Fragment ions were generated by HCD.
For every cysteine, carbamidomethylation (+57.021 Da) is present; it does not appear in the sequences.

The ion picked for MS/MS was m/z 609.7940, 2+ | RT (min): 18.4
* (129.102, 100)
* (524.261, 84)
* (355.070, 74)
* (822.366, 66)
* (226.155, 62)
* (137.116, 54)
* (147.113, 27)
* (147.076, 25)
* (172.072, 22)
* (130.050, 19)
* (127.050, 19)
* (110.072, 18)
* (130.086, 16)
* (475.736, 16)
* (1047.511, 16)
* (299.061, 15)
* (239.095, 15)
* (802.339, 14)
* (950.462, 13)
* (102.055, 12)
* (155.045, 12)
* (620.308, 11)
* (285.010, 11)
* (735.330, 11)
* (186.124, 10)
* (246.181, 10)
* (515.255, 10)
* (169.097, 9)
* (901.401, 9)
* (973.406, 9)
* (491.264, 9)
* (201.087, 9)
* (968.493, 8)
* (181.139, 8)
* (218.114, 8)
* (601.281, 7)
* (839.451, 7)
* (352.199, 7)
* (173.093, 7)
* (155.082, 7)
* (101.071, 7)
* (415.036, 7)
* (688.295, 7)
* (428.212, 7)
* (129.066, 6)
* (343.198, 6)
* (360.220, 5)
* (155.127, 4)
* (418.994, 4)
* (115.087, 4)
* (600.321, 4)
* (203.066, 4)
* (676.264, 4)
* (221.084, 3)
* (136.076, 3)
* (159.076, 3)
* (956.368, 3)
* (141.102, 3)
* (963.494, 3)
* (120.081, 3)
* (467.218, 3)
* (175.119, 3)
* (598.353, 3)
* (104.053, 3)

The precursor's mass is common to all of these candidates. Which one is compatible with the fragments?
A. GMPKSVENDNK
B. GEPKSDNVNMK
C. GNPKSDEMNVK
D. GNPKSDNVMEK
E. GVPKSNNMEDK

Candidate C.

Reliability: 99%
Peak labels: y1 at 147.113, y2 at 246.181, y4 at 491.264, y5 at 620.308, y6 at 735.330, y7 at 822.366, y8 at 950.462, y8^2 at 475.736, y9 at 1047.511, y9^2 at 524.261, b2 at 172.072, b9 at 973.406, y1-18 at 129.102, y1-17 at 130.086, y3-17 at 343.198, y9-18^2 at 515.255, b2-17 at 155.045, precursor-17^2 at 601.281, internal PKSD at 428.212, internal PKSDEM at 688.295, immonium E at 102.055, immonium M at 104.053